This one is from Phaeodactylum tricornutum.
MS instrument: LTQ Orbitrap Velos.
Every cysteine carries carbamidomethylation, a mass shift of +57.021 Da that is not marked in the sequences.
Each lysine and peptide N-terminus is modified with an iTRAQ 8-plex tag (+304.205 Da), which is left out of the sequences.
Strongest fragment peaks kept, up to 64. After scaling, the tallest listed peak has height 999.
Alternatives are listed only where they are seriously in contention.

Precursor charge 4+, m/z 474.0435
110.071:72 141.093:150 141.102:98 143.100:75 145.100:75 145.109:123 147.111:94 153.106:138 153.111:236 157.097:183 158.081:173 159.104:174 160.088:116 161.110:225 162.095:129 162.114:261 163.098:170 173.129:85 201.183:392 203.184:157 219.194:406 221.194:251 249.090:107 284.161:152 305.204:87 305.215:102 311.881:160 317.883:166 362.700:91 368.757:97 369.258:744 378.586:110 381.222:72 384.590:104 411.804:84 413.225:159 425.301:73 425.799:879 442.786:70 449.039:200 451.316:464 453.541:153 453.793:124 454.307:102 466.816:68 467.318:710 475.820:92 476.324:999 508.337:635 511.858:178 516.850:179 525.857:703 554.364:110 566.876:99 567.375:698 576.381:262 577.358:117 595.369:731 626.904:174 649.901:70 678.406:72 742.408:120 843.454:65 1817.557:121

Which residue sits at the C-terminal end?
The residue is lysine (K).

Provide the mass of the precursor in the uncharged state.
Neutral mass: 1892.145 Da; formula: (m/z − 1.00728) × 4.

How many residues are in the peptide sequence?
It contains 9 residues.

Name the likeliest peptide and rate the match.
KITVTM(ox)SGK (confidence 0.99)

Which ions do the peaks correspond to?
int. TM(ox) = 249.090; cleaved tag = 305.215; y4-H2O++ = 362.700; b1++ = 369.258; y5-H2O++ = 413.225; b2++ = 425.799; y1 = 451.316; b3-H2O++ = 467.318; b3++ = 476.324; y2 = 508.337; b4-H2O++ = 516.850; b4++ = 525.857; b5-H2O++ = 567.375; b5++ = 576.381; y3-H2O = 577.358; y3 = 595.369; b6++ = 649.901; y4-CH4SO = 678.406; y4 = 742.408; y5 = 843.454